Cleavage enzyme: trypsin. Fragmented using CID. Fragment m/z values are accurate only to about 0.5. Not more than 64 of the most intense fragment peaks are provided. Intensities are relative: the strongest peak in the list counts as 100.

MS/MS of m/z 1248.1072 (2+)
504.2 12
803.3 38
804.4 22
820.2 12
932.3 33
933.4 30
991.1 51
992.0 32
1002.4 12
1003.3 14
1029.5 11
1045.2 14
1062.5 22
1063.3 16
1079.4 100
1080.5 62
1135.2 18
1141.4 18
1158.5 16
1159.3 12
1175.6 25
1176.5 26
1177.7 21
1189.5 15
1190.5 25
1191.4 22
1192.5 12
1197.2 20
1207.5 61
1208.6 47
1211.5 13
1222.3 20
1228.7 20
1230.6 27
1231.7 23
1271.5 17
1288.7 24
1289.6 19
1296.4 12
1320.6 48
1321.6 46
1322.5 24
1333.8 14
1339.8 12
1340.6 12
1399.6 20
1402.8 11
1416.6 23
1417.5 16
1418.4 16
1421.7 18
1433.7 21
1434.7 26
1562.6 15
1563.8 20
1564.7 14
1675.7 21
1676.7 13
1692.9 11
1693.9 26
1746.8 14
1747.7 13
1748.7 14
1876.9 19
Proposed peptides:
  (cam)-GTQLYEANQLLQFENNAEDLK (about even)
  GTQLYE(cam)ANQLLQFENNAEDLK (less likely)
Peak annotations (first sequence): 504.2 (y4), 803.3 (y7 +NNA), 932.3 (y8 +E), 1079.4 (y9 +F), 1207.5 (y10 +Q), 1320.6 (y11 +L), 1433.7 (y12 +L), 1746.8 (y15 +ANQ), 820.2 (b7), 1062.5 (b9 +NQ), 1175.6 (b10 +L), 1288.7 (b11 +L), 1416.6 (b12 +Q), 1563.8 (b13 +F), 1692.9 (b14 +E), 1189.5 (y10-H2O), 1190.5 (y10-NH3), 1045.2 (b9-NH3), 1158.5 (b10-NH3), 1271.5 (b11-NH3), 1399.6 (b12-NH3), 1675.7 (y14 or b14-NH3), 804.4 (y7 isotope), 1063.3 (b9 isotope), 1080.5 (y9 isotope), 1159.3 (b10-NH3 isotope), 1191.4 (y10-NH3 isotope), 1208.6 (y10 isotope), 1289.6 (b11 isotope), 1321.6 (y11 isotope), 1417.5 (b12 isotope), 1564.7 (b13 isotope), 1747.7 (y15 isotope)